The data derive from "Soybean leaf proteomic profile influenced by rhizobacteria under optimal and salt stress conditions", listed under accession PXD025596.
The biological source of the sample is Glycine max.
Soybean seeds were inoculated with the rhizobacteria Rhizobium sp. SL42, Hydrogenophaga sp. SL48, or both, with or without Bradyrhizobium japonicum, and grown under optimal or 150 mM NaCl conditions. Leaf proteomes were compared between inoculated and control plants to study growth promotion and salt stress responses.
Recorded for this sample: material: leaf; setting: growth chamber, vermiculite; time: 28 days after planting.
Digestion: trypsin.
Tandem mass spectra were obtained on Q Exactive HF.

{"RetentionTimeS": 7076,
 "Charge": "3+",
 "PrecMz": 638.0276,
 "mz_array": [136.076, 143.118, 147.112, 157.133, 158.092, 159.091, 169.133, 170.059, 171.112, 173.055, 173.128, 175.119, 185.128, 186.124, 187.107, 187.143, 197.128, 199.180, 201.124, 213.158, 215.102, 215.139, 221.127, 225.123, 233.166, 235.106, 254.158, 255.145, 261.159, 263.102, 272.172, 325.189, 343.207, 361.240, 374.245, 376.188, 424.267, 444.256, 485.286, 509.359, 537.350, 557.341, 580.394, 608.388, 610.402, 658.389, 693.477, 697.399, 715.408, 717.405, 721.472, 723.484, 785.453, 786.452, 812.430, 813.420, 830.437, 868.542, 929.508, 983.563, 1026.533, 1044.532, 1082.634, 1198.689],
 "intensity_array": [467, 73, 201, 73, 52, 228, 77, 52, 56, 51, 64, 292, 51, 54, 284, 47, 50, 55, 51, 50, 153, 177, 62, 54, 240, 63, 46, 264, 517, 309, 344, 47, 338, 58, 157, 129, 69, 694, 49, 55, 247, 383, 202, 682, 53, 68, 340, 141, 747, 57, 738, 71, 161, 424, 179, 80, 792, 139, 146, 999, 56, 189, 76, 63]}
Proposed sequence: RPGLIALFDVDGTLTAPR
Posterior probability: 99%
Theoretical neutral mass: 1911.0578 Da
Precursor mass error: +1.7 ppm
Intensity explained: 80%
Bond coverage: 15 of 17
Neutral mass: 1911.061 Da
Fragment annotation:
143.118: int. GL-CO
157.133: int. IA-CO
158.092: y1-NH3
171.112: int. GL
173.055: int. DG
175.119: y1
185.128: int. IA
187.107: int. DV-CO
187.143: int. TL-CO
197.128: int. TL-H2O
215.102: int. DV
215.139: int. TL
233.166: int. LF-CO
235.106: int. FD-CO
254.158: b2
255.145: y2-NH3
261.159: int. LF
263.102: int. FD
272.172: y2
343.207: y3
361.240: b7²⁺
376.188: int. LFD
424.267: b4
444.256: y4
509.359: a5
537.350: b5
557.341: y5
580.394: a6
608.388: b6
658.389: y6
693.477: a7
697.399: y7-H2O
715.408: y7
721.472: b7
812.430: y8-H2O
830.437: y8
868.542: b8
929.508: y9
983.563: b9
1044.532: y10
1082.634: b10